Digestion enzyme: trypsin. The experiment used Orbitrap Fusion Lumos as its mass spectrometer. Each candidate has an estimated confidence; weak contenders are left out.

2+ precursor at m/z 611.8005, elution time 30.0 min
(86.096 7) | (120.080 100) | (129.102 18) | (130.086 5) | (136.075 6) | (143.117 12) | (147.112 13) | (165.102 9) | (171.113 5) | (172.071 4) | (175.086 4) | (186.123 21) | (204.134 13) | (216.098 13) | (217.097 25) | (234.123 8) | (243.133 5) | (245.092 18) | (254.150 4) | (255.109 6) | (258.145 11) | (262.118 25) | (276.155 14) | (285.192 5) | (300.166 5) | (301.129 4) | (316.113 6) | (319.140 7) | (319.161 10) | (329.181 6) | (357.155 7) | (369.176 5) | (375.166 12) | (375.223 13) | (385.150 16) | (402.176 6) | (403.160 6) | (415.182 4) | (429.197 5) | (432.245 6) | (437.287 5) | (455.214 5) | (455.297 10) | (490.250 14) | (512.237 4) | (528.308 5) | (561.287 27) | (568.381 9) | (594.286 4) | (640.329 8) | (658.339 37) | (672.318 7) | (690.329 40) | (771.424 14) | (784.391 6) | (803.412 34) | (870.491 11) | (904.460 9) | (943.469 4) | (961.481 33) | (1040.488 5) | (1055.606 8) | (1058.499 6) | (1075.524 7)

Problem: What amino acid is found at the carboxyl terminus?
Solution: K, lysine.

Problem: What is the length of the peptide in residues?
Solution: Residues: 11.

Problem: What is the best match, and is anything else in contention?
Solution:
1) FNGTIEADVEK, almost certain

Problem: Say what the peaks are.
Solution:
86.096,L/I immonium
120.080,F immonium
129.102,y1-H2O
130.086,y1-NH3
147.112,y1
172.071,int. NG
234.123,a2
243.133,int. IE
245.092,b2-NH3
258.145,y2-H2O
262.118,b2
276.155,y2
301.129,b3-H2O
316.113,int. EAD
319.140,b3
375.223,y3
402.176,b4-H2O
403.160,b4-NH3
415.182,int. EADV
429.197,int. IEAD
490.250,y4
561.287,y5
672.318,y6-H2O
690.329,y6
803.412,y7
904.460,y8
943.469,y9-H2O
961.481,y9
1075.524,y10

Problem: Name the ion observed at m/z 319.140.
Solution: m/z 319.140 is identified as b3, representing the first 3 residues (FNG), charge 1+.